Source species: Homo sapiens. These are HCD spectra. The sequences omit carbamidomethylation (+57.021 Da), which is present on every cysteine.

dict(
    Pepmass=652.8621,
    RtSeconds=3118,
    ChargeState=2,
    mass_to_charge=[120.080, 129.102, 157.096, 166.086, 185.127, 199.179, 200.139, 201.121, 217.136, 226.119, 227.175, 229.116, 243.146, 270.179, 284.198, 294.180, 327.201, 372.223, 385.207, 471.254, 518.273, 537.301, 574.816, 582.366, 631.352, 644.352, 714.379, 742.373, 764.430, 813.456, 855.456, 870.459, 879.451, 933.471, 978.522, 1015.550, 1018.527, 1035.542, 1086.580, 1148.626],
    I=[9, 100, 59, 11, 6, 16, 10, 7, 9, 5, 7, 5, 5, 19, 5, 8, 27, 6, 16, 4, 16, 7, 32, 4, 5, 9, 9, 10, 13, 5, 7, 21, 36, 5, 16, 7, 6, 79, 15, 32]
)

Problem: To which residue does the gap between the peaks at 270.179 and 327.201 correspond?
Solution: The residue matching the gap of 57.022 is glycine (G), residue mass 57.021.

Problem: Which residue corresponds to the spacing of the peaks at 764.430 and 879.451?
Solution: For a gap of 115.021, the match is aspartate (D), with residue mass 115.027.

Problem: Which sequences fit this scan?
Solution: [Carbamyl]-IIGVDINKDKF
How sure: 99%

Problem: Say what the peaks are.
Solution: 166.086 y1, 294.180 y2, 537.301 y4, 764.430 y6, 879.451 y7, 978.522 y8, 1035.542 y9, 518.273 y9^2+, 1148.626 y10, 574.816 y10^2+, 157.096 b1, 270.179 b2, 327.201 b3, 129.102 a1, 644.352 p-NH3^2+, 201.121 DI-CO internal, 229.116 DI internal, 243.146 NK internal, 372.223 KDK internal, 385.207 IGVD internal, 471.254 DINK internal, 120.080 imm(F)

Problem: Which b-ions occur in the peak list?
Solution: b1, b2 and b3.

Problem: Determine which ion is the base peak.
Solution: m/z 129.102 is labelled a1, which refers to the first residue (I), charge 1+, minus CO.